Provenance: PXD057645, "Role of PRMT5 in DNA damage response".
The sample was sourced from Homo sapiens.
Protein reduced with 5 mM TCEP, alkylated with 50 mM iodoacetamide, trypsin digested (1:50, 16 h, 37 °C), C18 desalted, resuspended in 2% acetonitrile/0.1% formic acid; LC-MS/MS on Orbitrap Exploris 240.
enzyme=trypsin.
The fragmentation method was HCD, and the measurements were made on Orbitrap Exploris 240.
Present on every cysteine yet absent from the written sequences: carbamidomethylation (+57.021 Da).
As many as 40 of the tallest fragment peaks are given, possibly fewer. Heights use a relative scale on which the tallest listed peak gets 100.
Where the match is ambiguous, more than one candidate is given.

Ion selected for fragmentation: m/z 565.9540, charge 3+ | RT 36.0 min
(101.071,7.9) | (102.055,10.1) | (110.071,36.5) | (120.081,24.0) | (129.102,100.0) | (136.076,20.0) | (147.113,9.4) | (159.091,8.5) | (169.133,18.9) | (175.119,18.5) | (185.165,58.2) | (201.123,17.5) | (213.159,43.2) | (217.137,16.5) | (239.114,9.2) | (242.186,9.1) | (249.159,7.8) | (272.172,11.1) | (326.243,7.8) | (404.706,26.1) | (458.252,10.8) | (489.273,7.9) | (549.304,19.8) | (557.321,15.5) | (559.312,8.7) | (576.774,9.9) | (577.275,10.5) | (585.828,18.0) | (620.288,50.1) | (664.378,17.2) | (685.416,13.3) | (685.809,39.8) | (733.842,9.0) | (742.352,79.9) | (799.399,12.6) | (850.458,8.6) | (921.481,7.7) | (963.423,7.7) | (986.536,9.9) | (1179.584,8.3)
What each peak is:
mz,ion
175.119,y(1) +R
404.706,y(6)^2+
576.774,y(10)^2+
620.288,y(11)^2+ +S
685.809,y(12)^2+ +M
742.352,y(13)^2+ +L
213.159,b(2) +LV
326.243,b(3) +L
963.423,y(8)-NH3
733.842,y(13)-NH3^2+
185.165,a(2)
102.055,immonium E
120.081,immonium F
577.275,y(10)^2+ M+1
Proposed peptide: LVLMSATGDNERFSR - 90%
Modified residues: none | Elemental formula: C71H118N22O24S | Monoisotopic mass: 1694.8410 Da | Error: -0.5 ppm | Cleavages seen: 6 of 14 | Protein: ATP-dependent RNA helicase DHX30 (DHX30, Q7L2E3) | Protein positions: 587-601 | Neutral mass: 1694.840 Da | Order not shown by the fragments: L1-V2, A6-D9, N10-S14